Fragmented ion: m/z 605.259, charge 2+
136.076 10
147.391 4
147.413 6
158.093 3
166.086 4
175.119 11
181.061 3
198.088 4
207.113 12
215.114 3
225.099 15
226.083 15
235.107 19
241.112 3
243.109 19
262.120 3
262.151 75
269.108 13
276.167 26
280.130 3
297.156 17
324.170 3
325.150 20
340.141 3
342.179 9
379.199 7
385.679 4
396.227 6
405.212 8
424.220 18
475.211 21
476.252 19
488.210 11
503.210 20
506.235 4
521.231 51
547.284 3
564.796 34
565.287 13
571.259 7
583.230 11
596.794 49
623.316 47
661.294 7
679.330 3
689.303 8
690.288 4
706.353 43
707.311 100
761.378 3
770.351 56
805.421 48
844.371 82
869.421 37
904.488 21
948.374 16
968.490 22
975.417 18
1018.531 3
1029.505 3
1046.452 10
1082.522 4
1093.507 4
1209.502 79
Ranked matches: {"YAMHWGSDSR": 0.99}
Explained intensity: 39%
Bonds covered: 7 of 9
Observed mass: 1208.503 Da
Assignments:
136.076 10 immonium Y
147.391 4 n/a
147.413 6 n/a
158.093 3 y1-NH3
166.086 4 n/a
175.119 11 y1
181.061 3 n/a
198.088 4 n/a
207.113 12 a2
215.114 3 n/a
225.099 15 n/a
226.083 15 n/a
235.107 19 b2
241.112 3 n/a
243.109 19 n/a
262.120 3 n/a
262.151 75 y2
269.108 13 n/a
276.167 26 n/a
280.130 3 n/a
297.156 17 n/a
324.170 3 n/a
325.150 20 n/a
340.141 3 n/a
342.179 9 n/a
379.199 7 n/a
385.679 4 n/a
396.227 6 n/a
405.212 8 n/a
424.220 18 n/a
475.211 21 a4
476.252 19 n/a
488.210 11 y8^2
503.210 20 b4
506.235 4 n/a
521.231 51 y5
547.284 3 n/a
564.796 34 n/a
565.287 13 n/a
571.259 7 n/a
583.230 11 n/a
596.794 49 n/a
623.316 47 n/a
661.294 7 n/a
679.330 3 n/a
689.303 8 y6-H2O
690.288 4 y6-NH3
706.353 43 n/a
707.311 100 y6
761.378 3 n/a
770.351 56 n/a
805.421 48 n/a
844.371 82 y7
869.421 37 n/a
904.488 21 n/a
948.374 16 b8
968.490 22 n/a
975.417 18 y8
1018.531 3 n/a
1029.505 3 n/a
1046.452 10 y9
1082.522 4 n/a
1093.507 4 n/a
1209.502 79 n/a

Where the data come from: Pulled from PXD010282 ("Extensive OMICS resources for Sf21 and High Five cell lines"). The study's record names Spodoptera frugiperda and Trichoplusia ni. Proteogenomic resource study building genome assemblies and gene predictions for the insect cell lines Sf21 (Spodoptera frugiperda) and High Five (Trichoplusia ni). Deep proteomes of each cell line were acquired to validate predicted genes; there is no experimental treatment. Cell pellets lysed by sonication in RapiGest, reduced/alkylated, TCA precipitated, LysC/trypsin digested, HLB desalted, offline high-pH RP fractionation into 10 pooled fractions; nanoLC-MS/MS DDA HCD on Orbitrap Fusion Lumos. Experimental condition: strain: High Five; material: cells; extract: tryptic peptides, high pH reversed-phase prefractionated; method: MaxQuant Andromeda peak list, HCD FTMS. Protease: trypsin. Peaks come from MaxQuant's processed lists, in which most multiply charged fragments are given as 1+.